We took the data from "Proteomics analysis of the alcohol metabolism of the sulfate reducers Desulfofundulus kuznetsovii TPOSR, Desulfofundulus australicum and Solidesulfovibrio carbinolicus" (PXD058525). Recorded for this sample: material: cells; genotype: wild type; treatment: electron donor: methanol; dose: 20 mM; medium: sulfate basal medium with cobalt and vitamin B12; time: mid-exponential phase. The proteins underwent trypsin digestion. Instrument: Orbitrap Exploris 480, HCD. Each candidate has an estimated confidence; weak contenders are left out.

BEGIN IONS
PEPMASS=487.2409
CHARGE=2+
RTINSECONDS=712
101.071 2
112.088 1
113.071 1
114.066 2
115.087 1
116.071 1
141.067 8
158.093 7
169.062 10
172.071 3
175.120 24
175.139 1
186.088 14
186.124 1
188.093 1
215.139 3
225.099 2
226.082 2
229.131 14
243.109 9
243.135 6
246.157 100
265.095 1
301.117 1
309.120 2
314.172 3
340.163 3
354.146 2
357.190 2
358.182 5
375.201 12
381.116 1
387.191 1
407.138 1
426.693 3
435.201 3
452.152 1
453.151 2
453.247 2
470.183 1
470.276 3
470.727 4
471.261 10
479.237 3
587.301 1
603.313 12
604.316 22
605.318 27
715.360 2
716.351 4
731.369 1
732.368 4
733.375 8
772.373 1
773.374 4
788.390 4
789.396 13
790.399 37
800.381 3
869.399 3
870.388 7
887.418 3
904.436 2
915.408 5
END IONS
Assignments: 101.071 imm Q, 112.088 imm R-NH3, 158.093 a2, 169.062 b2-NH3, 172.071 NG internal, 175.120 y1, 186.088 b2, 215.139 IE-CO internal, 225.099 b3-H2O, 226.082 b3-NH3, 229.131 y2-NH3, 243.109 b3, 243.135 IE internal, 246.157 y2, 301.117 GQD internal, 314.172 IEA internal, 354.146 b4-NH3, 357.190 y3-H2O, 375.201 y3, 470.276 y4-H2O, 471.261 y4-NH3, 603.313 y5, 731.369 y6, 788.390 y7
Match: ANGQDIEAR - confident, 99%
PTMs: none; Chemical formula: C38H64N14O16; Explained intensity: 55%; Precursor neutral mass: 972.467 Da; Specificity: one end was not made by the enzyme; Residues the ladder does not order: A1-N2, D5-I6